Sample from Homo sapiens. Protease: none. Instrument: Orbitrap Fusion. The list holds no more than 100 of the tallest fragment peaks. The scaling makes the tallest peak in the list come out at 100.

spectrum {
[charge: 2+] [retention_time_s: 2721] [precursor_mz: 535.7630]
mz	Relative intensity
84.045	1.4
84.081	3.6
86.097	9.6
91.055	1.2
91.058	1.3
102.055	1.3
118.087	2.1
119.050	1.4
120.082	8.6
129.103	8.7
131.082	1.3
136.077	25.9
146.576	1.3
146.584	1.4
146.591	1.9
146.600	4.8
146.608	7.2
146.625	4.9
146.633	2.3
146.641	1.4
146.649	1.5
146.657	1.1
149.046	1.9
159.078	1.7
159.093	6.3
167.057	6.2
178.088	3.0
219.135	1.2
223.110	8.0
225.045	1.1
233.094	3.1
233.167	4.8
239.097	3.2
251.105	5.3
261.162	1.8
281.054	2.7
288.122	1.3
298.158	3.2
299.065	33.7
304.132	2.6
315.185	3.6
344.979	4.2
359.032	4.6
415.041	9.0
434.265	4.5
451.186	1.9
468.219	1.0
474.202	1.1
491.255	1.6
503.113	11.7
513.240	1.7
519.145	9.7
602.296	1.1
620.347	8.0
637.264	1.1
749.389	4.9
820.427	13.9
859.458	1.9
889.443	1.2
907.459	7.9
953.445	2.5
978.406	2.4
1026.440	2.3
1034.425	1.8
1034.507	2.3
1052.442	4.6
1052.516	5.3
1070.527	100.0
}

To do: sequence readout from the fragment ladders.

The precursor m/z of 535.7630 at charge 2+ translates to a neutral mass of 1069.511 Da.

With water plus a proton (19.018) as the starting point, the y ladder from the C-terminus reads:
y1 118.087: +99.069 = V
y2 219.135: +101.048 = T
y4 434.265: +215.130 = a gap that may be K + S (this step gives no order)
y5 620.347: +186.082 = W
y6 749.389: +129.042 = E
y7 820.427: +71.038 = A
y8 907.459: +87.032 = S
From the last y ion to the whole peptide (MH+): 163.06 = Y

For the b series, read from the N-terminus and start from a proton (1.007):
b2 251.105: +250.098 = a gap that may be S + Y (this step gives no order)
b4 451.186: +200.081 = a gap that may be A + E, or C + P (this step gives no order)
b5 637.264: +186.078 = W
b(n) 953.445: +316.181 = a gap (residues unknown)
Interval from the last b ion to the full peptide (MH+ less H2O): 99.06 = V

The steps fix YSAEW{215.130}TV, where a mass stands for residues that they leave open.

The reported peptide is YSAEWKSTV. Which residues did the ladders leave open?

Gap 215.130 -> KS (215.127)
The whole peptide comes to 1069.508 Da, against 1069.511 measured.

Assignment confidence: 99%
Peak assignments:
  1070.527 precursor+
  136.077 immonium Y
  820.427 y7+
  223.110 a2+
  620.347 y5+
  907.459 y8+
  159.093 immonium W
  251.105 b2+
  749.389 y6+
  434.265 y4+
  84.081 immonium K-NH3
  233.094 b2-H2O+
  304.132 b3-H2O+
  953.445 b8+
  118.087 y1+
  451.186 b4+
  84.045 immonium E-H2O
  102.055 immonium E
  288.122 int SAE
  889.443 y8-H2O+
  219.135 y2+
  637.264 b5+
  474.202 int SAEW
  468.219 b8-H2O++